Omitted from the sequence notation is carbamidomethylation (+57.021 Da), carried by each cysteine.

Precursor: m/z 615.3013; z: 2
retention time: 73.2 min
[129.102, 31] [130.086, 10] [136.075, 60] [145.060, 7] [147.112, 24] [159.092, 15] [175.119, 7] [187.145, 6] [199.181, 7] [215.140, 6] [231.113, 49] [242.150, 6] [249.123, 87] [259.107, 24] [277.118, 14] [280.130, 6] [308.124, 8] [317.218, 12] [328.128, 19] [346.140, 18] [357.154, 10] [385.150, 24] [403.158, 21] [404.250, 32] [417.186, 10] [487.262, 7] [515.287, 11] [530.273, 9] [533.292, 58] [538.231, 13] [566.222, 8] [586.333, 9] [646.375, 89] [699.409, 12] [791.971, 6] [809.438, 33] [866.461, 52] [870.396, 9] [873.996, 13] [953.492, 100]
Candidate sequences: {"EFSGYIESGLK": "99%"}
Molecular formula: C56H84N12O19; Mass error: -7.7 ppm; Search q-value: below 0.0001
Ion assignments: 129.10 [y1-H2O+], 130.09 [y1-NH3+], 136.08 [imm. Y], 145.06 [internal-SG], 147.11 [y1+], 249.12 [a2+], 259.11 [b2-H2O+], 277.12 [b2+], 308.12 [internal-SGY], 317.22 [y3+], 346.14 [b3-H2O+], 403.16 [b4-H2O+], 404.25 [y4+], 515.29 [y5-H2O+], 533.29 [y5+], 566.22 [b5-H2O+], 646.38 [y6+], 809.44 [y7+], 866.46 [y8+], 953.49 [y9+]

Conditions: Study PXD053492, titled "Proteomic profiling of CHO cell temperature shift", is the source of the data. Sampled organism(s): Cricetulus griseus. Recorded for this sample: strain: CHO-K1 (monoclonal antibody producing); material: cells; medium: SFM-II; treatment: 37 °C (no shift). The peptides come from proteins digested with trypsin. The peptide ions were fragmented by HCD; the mass spectrometer was Orbitrap Eclipse.